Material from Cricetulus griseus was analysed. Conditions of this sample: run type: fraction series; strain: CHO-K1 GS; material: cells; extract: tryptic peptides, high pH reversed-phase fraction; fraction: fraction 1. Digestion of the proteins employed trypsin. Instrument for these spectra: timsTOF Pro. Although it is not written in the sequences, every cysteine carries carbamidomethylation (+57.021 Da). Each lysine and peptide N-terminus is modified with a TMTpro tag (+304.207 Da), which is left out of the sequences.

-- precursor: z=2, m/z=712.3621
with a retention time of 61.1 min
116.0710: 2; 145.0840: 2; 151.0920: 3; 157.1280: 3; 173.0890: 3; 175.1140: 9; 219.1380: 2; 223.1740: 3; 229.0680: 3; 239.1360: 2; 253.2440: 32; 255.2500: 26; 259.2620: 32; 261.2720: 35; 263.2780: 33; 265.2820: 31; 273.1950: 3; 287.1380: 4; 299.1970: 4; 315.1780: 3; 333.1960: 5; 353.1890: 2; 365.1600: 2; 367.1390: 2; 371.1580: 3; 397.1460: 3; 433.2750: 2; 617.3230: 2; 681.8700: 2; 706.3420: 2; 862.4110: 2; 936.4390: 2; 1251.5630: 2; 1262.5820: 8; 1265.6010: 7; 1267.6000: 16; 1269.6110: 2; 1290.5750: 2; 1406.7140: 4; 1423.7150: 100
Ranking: {"QENMELAER": "90%"}
Modified residues: only the fixed ones | Molecular formula: C52[13C]7H99N15[15N]2O21S | Mass error: -0.1 ppm | Bond coverage: 4 of 8 | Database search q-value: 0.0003 | Protein: Alpha-taxilin (Txlna, G3H949) | Organism: Cricetulus griseus
Peak identities:
y_2-NH3 287.1380
b_1 433.2750
y_5 617.3230
y_7 862.4110
b_5 936.4390
p 1423.7150